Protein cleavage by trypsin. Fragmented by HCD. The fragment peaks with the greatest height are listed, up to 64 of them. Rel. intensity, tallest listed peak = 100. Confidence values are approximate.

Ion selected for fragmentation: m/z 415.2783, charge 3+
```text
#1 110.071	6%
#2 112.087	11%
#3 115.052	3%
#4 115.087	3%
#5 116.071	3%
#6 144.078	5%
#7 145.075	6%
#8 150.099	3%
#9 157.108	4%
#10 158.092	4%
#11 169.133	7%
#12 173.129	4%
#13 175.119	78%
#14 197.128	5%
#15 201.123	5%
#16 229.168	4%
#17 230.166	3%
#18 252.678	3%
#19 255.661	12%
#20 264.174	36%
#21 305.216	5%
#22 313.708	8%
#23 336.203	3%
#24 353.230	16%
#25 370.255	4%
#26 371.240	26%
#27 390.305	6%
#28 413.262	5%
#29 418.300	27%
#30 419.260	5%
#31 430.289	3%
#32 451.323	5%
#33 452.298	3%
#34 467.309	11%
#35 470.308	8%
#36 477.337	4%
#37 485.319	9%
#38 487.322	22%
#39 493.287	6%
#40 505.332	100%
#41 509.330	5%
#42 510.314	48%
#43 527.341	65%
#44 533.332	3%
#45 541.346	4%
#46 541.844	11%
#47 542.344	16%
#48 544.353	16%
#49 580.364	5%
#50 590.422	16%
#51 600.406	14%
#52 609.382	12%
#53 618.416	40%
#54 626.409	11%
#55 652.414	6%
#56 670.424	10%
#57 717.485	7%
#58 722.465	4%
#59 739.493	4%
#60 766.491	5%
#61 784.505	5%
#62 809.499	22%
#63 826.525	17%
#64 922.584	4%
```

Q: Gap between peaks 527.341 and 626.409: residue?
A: A gap of 99.068 fits valine (V), residue mass 99.068.

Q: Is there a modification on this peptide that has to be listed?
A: The answer is yes: a TMTpro tag on the N-terminus.

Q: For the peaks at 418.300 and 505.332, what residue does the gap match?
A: Measured gap 87.032 versus residue mass 87.032: a match to serine (S).

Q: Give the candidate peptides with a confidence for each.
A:
#1 (tmtpro)-LSIVPVRR (99%)

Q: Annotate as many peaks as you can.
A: 112.087 is imm R-NH3, 157.108 is y1-H2O, 158.092 is y1-NH3, 169.133 is int. VP-CO, 173.129 is int. SI-CO, 175.119 is y1, 197.128 is int. VP, 201.123 is int. SI, 255.661 is y4-NH3(2+), 264.174 is y4(2+), 305.216 is intact tag, 313.708 is y5(2+), 353.230 is int. PVR, 370.255 is y6(2+), 390.305 is a1, 413.262 is y3-NH3, 418.300 is b1, 430.289 is y3, 452.298 is int. VPVR, 477.337 is a2, 487.322 is b2-H2O, 505.332 is b2, 509.330 is y4-H2O, 510.314 is y4-NH3, 527.341 is y4, 590.422 is a3, 600.406 is b3-H2O, 609.382 is y5-NH3, 618.416 is b3, 626.409 is y5, 717.485 is b4, 722.465 is y6-NH3, 739.493 is y6, 809.499 is y7-NH3, 826.525 is y7

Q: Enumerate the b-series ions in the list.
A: b1, b2, b3 and b4.

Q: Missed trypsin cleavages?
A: The count is 1, after R7.

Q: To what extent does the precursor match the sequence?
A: From the calculated m/z, 415.2772, an error of +2.7 ppm follows.

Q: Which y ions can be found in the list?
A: y1, y3, y4, y5, y6 and y7.